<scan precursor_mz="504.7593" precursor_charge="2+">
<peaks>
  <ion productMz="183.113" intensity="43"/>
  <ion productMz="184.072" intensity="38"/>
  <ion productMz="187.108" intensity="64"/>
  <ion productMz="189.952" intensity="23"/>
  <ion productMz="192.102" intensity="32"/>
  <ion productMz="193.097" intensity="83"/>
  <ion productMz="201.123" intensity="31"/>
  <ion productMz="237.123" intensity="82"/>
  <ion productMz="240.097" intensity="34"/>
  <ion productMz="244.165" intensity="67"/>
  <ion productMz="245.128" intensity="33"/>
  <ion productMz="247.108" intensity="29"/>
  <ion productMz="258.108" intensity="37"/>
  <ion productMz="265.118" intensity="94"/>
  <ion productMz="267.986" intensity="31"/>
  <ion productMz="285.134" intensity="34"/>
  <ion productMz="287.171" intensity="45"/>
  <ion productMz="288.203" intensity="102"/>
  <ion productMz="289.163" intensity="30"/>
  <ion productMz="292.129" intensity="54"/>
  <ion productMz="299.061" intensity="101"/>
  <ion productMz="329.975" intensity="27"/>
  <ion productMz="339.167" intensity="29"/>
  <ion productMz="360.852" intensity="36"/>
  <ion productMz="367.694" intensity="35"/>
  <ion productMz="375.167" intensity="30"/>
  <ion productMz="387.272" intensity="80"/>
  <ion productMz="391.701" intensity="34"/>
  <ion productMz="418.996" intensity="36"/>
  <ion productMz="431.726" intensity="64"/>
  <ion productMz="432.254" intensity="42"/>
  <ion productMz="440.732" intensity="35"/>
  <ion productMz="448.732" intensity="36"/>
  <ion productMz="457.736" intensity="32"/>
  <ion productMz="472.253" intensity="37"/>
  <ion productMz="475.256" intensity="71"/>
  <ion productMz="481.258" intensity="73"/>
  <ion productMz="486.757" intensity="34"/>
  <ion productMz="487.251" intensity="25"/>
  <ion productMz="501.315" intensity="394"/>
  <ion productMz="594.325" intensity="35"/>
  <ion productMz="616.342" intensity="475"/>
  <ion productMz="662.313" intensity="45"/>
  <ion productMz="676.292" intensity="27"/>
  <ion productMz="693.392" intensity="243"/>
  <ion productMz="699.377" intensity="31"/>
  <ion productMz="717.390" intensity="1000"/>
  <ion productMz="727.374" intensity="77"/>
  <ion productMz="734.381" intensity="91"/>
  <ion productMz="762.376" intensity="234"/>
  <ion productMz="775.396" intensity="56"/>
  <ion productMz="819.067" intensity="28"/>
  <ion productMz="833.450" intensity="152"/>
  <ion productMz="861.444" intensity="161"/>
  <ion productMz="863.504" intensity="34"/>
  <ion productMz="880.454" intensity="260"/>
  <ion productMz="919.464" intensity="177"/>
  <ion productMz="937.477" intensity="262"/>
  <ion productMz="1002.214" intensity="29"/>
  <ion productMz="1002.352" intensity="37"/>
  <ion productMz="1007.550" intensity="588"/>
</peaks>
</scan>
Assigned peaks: 237.123 internal YT-CO; 247.108 internal YT-H2O; 265.118 internal YT; 288.203 y2+; 292.129 b3+; 375.167 b4-H2O+; 387.272 y3+; 431.726 y7-H2O++; 440.732 y7++; 501.315 y4+; 616.342 y5+; 699.377 y6-H2O+; 717.390 y6+; 880.454 y7+; 919.464 y8-H2O+; 937.477 y8+
Interpretation: AGYTDNVIR
Conf.: confident
Chemical formula: C43H69N13O15
Mass error: +0.4 ppm
Matched intensity: 50%
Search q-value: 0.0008
Protein match: Small ribosomal subunit protein RACK1 (ASC1, P38011)
Observed mass: 1007.504 Da
Specificity: one end was not made by the enzyme

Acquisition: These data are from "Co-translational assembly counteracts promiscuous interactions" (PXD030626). Derived from Saccharomyces cerevisiae. Recorded for this sample: material: affinity pull-down eluate. The protein sample was treated with trypsin for digestion. Spectra were acquired on Orbitrap Fusion Lumos. Fragment m/z values are singly charged equivalents where a charge could be assigned, and as recorded otherwise.